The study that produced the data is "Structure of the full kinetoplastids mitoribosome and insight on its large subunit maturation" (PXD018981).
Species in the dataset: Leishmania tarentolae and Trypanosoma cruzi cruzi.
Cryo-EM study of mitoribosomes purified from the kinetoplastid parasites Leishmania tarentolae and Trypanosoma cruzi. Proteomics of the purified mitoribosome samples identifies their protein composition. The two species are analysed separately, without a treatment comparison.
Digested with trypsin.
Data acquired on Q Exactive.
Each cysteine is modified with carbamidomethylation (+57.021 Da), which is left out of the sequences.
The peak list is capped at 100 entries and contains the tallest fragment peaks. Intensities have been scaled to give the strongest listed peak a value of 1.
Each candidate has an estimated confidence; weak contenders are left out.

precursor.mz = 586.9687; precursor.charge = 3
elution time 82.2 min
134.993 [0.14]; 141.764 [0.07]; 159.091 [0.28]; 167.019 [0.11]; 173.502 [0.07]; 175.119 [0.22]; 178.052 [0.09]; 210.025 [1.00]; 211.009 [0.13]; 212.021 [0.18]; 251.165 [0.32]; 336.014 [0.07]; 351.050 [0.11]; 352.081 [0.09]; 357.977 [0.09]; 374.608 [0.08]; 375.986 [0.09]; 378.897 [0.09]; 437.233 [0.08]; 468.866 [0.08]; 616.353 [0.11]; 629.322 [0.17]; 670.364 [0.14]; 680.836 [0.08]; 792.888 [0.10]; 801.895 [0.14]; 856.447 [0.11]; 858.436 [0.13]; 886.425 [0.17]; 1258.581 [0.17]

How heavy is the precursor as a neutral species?
1757.884 Da [(m/z − 1.00728) × 3].

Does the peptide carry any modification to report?
None to report.

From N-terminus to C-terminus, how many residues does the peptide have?
The peptide has 14 residues.

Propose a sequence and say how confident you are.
{"REITEQEWADAVRR": 0.99}

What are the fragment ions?
159.091 immonium W
175.119 y1
251.165 y4^2
437.233 y7^2
616.353 y5
629.322 b5
670.364 y6-17
680.836 y11^2
792.888 b13^2
801.895 y13^2
856.447 y7-17
858.436 a7
886.425 b7
1258.581 b10

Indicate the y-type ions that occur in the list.
y1, y4, y5, y7, y11 and y13.

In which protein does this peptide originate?
Mitochondrial small ribosomal subunit Rsm22 (C4B63_28g61, A0A2V2VCK5, Trypanosoma cruzi), residues 981 to 994 (not unique: other genes encoding it, 3).

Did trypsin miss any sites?
2: after R1 and R13.

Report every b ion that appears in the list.
b5, b7, b10 and b13.